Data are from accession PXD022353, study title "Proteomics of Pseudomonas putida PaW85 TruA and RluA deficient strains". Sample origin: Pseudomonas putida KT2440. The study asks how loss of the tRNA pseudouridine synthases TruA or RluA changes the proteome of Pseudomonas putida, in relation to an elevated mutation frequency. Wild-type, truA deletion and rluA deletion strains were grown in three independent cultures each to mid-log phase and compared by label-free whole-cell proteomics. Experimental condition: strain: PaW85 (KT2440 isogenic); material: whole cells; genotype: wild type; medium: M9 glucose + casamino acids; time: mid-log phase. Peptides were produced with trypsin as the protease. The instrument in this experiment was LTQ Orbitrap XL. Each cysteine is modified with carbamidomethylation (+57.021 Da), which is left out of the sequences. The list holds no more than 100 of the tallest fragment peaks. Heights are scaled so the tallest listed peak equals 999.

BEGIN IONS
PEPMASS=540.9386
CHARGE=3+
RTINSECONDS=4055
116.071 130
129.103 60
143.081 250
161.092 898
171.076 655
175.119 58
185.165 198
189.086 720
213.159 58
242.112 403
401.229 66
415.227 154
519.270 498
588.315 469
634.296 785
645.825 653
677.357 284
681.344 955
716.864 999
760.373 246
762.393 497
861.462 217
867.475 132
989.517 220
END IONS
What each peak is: 143.081 (internal AA) | 161.092 (a2) | 171.076 (b2-H2O) | 175.119 (y1) | 189.086 (b2) | 242.112 (b3-H2O) | 519.270 (y5) | 588.315 (y11++) | 634.296 (y6) | 645.825 (y12++) | 681.344 (y13++) | 716.864 (y14++) | 760.373 (y15++) | 762.393 (y7) | 861.462 (y8) | 989.517 (y9)
First choice: TSAADSVQVKN(+0.98)GGMVR
Certainty: 99%
Runners-up: nothing close
Mods: deamidation on N11 | Chemical formula: C65H113N21O25S | Precursor mass error: +0.2 ppm | Bonds covered: 11 of 15 | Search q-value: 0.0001 | Observed mass: 1619.794 Da | Order not shown by the fragments: S6-V7, G12-V15